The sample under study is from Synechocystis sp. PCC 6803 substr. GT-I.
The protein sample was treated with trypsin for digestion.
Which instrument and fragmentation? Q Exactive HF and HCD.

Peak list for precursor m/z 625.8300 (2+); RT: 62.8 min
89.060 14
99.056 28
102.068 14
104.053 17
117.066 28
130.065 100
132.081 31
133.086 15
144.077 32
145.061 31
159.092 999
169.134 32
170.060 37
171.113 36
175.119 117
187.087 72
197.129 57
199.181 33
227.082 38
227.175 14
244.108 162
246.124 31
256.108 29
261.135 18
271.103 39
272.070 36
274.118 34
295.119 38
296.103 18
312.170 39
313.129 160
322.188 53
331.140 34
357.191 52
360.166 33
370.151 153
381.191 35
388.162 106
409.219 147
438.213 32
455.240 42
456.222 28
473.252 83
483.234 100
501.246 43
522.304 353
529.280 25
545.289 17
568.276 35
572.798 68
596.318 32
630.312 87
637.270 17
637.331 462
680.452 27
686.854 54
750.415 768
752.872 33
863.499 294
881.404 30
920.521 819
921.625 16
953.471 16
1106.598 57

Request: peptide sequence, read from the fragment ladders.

Given a precursor m/z of 625.8300 and a charge of 2+, the neutral mass equals 1249.645 Da.

y ions read from the C-terminal end; the starting point is water plus a proton (19.018):
y1 175.119: +156.101 = R
y2 322.188: +147.069 = F
y3 409.219: +87.031 = S
y4 522.304: +113.085 = L/I
y5 637.331: +115.027 = D
y6 750.415: +113.084 = L/I
y7 863.499: +113.084 = L/I
y8 920.521: +57.022 = G
y9 1106.598: +186.077 = W
Step from the last y ion to MH+: 144.05 = possibly G + S (order not shown)

Here is the b series, read from the N-terminus and starting from a proton (1.007):
b2 145.061: +144.054 = possibly G + S (order not shown)
b3 331.140: +186.079 = W
b4 388.162: +57.022 = G
b5 501.246: +113.084 = L/I

Result: [144.054]WGLLDLSFR, incomplete where a mass is shown. Leu and Ile weigh the same, so both are written L.

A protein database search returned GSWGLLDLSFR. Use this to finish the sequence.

GS weighs 144.053, for the gap of 144.054.
Calculated mass 1249.646 Da; observed 1249.645 Da.

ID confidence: very high
Fragment annotation:
* 175.119 = y1
* 322.188 = y2
* 409.219 = y3
* 522.304 = y4
* 637.331 = y5
* 750.415 = y6
* 863.499 = y7
* 920.521 = y8
* 1106.598 = y9
* 145.061 = b2
* 331.140 = b3
* 388.162 = b4
* 501.246 = b5
* 545.289 = y9-NH3(2+)
* 313.129 = b3-H2O
* 370.151 = b4-H2O
* 483.234 = b5-H2O
* 596.318 = b6-H2O
* 117.066 = a2
* 360.166 = a4
* 473.252 = a5
* 171.113 = int(GL)
* 199.181 = int(LL-CO)
* 227.175 = int(LL)
* 244.108 = int(WG)
* 246.124 = int(SW-CO)
* 256.108 = int(SW-H2O)
* 274.118 = int(SW)
* 357.191 = int(WGL)
* 159.092 = immonium W